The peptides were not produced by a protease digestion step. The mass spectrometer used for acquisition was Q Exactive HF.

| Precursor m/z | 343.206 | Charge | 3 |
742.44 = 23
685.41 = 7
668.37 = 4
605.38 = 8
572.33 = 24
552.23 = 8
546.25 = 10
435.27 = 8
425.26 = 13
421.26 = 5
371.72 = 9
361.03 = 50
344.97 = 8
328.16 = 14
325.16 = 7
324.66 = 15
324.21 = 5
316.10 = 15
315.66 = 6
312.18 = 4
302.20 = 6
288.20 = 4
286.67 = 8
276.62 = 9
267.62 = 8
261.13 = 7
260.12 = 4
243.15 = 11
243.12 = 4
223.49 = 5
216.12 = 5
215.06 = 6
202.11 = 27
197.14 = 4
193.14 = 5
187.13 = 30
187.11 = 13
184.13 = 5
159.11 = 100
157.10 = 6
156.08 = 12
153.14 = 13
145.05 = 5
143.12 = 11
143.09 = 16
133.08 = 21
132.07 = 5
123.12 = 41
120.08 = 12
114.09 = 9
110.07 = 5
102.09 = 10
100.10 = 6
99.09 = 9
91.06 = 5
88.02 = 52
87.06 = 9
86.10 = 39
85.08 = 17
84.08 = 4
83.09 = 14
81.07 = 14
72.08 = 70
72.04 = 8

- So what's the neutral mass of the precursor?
  The neutral mass is 1026.596 Da, from (m/z − 1.00728) × 3.

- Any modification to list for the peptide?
  No, there is none to report.

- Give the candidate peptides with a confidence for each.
  SVVGLFLRH (prob. 99%)

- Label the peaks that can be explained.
  immonium V (72.08), immonium L/I (86.10), immonium H (110.07), immonium F (120.08), y1 (156.08), a2 (159.11), b2 (187.11), y4++ (286.67), y2 (312.18), y6++ (371.72), y7++ (421.26), y3 (425.26), y4 (572.33), y5 (685.41), y6 (742.44)

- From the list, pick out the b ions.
  b2.

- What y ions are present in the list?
  y1, y2, y3, y4, y5, y6 and y7.